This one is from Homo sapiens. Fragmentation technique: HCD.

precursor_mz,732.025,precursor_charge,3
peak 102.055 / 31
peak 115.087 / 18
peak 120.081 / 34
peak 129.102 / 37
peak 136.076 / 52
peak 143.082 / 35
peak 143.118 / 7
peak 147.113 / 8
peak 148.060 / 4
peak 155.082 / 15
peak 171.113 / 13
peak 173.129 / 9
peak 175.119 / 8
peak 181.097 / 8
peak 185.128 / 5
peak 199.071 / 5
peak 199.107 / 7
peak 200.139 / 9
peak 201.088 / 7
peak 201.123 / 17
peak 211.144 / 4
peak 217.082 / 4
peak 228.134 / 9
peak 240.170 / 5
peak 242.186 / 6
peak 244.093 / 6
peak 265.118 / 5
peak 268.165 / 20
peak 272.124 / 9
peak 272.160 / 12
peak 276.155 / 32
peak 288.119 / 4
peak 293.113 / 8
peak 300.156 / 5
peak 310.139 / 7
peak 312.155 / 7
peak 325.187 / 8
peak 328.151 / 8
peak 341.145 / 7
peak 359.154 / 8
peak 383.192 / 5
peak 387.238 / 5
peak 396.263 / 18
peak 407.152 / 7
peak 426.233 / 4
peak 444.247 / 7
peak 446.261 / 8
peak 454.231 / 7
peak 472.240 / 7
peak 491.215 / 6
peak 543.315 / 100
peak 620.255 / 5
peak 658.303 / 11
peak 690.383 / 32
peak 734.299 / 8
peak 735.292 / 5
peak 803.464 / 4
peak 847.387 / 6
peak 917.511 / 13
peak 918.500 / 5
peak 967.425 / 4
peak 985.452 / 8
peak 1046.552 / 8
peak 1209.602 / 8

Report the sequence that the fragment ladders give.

The neutral mass of the precursor (m/z 732.025, 3+) is 2193.053 Da.

The y series is read from the C-terminus and starts from water plus a proton (19.018):
y1 148.060: +129.042 = E
y2 276.155: +128.095 = K
y4 446.261: +170.106 = a gap that may be A + V, or G + L/I (this step gives no order)
y5 543.315: +97.054 = P
y6 690.383: +147.068 = F
y7 803.464: +113.081 = L/I
y8 917.511: +114.047 = N
y9 1046.552: +129.041 = E
Last y ion to MH+: 1147.51 = an unresolved gap

Series: b; read from: N-terminus; start: a proton (1.007):
b2 143.082: +142.075 = possibly A + A
b3 272.124: +129.042 = E
b4 359.154: +87.030 = S
b5 472.240: +113.086 = L/I
b? 658.303: +186.063 = a gap that may be W, or A + D, or E + G (this step gives no order)
b? 985.452: +327.149 = an unresolved gap

Between the cleavages of b 985.452 and y 1046.552, by the precursor mass: 163.06 = Y

Partial sequence: [142.075]ESL[186.063][327.149]YENLFP[170.106]KE. L is written for L/I.

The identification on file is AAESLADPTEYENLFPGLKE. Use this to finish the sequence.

- AA: calculated 142.074, observed 142.075
- AD: calculated 186.064, observed 186.063
- PTE: calculated 327.143, observed 327.149
- GL: calculated 170.106, observed 170.106
Its calculated mass is 2193.048 Da, and the precursor gives 2193.053.

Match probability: 0.99
Marked peaks:
  543.315 y5
  136.076 immonium Y
  143.082 b2
  120.081 immonium F
  690.383 y6
  276.155 y2
  102.055 immonium E
  268.165 int PGL
  115.087 a2
  396.263 int PGLK
  201.123 int SL
  155.082 int PG
  917.511 y8
  171.113 int GL
  272.160 y5²⁺
  658.303 b7
  173.129 int SL-CO
  200.139 int NL-CO
  228.134 int NL
  272.124 b3
  328.151 int PTE
  293.113 int EY
  446.261 y4
  359.154 b4
  734.299 int PTEYEN
  181.097 int PT-H2O
  1046.552 y9
  985.452 b10
  310.139 int PTE-H2O
  199.107 int PT
  341.145 b4-H2O
  472.240 b5
  143.118 int GL-CO
  201.088 int AE
  454.231 b5-H2O
  444.247 a5
  242.186 int LK
  244.093 int EN
  491.215 int PTEY
  185.128 int LA
  620.255 int PTEYE
  199.071 int ES-H2O
  265.118 int EY-CO
  300.156 int LAD
  148.060 y1
  288.119 int AES
  217.082 int ES
  803.464 y7